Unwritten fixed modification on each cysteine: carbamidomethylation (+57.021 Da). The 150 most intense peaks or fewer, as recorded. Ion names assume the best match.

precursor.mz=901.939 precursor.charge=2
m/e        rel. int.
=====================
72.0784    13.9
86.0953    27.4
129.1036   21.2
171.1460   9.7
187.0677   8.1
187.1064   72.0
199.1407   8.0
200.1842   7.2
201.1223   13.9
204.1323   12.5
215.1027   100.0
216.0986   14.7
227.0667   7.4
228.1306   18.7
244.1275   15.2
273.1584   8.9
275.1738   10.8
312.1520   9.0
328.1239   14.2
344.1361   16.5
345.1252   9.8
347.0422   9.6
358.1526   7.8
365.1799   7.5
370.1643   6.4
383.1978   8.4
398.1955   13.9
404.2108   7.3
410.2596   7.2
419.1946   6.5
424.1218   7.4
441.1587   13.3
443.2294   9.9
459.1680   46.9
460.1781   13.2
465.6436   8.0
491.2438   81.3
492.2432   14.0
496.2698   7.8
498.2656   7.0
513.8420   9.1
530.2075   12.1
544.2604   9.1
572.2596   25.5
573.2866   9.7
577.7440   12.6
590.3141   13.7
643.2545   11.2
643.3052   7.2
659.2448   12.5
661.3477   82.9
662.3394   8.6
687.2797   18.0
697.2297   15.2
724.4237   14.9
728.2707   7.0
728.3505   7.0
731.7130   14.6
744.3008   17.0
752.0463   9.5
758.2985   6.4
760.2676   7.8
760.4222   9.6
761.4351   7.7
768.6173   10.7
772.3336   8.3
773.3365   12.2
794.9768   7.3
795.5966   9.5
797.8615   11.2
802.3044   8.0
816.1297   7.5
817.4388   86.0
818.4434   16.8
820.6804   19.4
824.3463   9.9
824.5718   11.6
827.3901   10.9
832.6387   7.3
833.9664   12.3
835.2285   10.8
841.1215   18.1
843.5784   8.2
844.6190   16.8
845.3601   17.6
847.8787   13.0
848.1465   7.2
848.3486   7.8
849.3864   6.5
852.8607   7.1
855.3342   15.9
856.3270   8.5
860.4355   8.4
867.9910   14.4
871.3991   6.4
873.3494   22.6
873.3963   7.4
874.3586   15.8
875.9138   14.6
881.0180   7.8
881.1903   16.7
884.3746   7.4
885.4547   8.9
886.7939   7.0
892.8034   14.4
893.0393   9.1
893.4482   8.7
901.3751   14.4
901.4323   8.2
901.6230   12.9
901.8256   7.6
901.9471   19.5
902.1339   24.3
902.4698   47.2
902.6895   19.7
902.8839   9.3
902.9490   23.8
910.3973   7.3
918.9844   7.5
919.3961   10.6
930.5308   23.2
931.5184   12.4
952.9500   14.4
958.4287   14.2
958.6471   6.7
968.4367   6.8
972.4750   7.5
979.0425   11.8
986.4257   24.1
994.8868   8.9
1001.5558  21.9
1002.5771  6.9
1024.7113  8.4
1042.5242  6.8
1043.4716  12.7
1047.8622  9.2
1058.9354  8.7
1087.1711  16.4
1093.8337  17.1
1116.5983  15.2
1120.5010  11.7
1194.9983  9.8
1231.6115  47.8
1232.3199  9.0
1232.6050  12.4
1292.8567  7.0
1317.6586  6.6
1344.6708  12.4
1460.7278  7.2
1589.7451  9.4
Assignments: 72.0784 V immonium, 86.0953 L/I immonium, 129.1036 y1-H2O, 187.1064 a2, 204.1323 y2, 215.1027 b2, 275.1738 y3, 404.2108 y4, 441.1587 b4-H2O, 459.1680 b4, 491.2438 y5, 492.2432 y5 13C, 544.2604 a5, 572.2596 b5, 573.2866 y6-NH3, 590.3141 y6, 661.3477 y7, 687.2797 b6, 760.4222 y8, 802.3044 b7, 817.4388 y9, 818.4434 y9 13C, 855.3342 b8-H2O, 873.3494 b8, 874.3586 b8 13C, 930.5308 y10, 958.4287 a9, 968.4367 b9-H2O, 986.4257 b9, 1001.5558 y11, 1043.4716 b10, 1116.5983 y12, 1231.6115 y13, 1232.6050 y13 13C, 1344.6708 y14
Candidate: DVEDIDDAIGVAVSEAGK (0.99)
PTMs: none
Calculated mass: 1801.8582 Da
Bonds covered: 14 of 17
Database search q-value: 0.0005
From protein: UPF0212 protein HFX_1622 (HFX_1622, I3R518)
Residues: 16-33
Species: Haloferax mediterranei
Observed mass: 1801.863 Da
Order not fixed by the main ion series: D1-V2, E3-D4, G17-K18

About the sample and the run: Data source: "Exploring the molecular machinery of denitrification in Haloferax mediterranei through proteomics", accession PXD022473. The specimen is from Haloferax mediterranei ATCC 33500. Sample conditions: strain: R-4 (ATCC 33500); material: membrane fraction (detergent micelles); genotype: wild type; treatment: anaerobic with 50 mM nitrate (denitrifying); time: 6 days anaerobic incubation; medium: 20% salt water with 0.5% yeast extract; extract: Triton X-100 solubilised membrane proteins; method: reversed-phase peptide LC, positive ESI QTOF, Auto MS/MS. The protease used was trypsin. Fragmented by CID.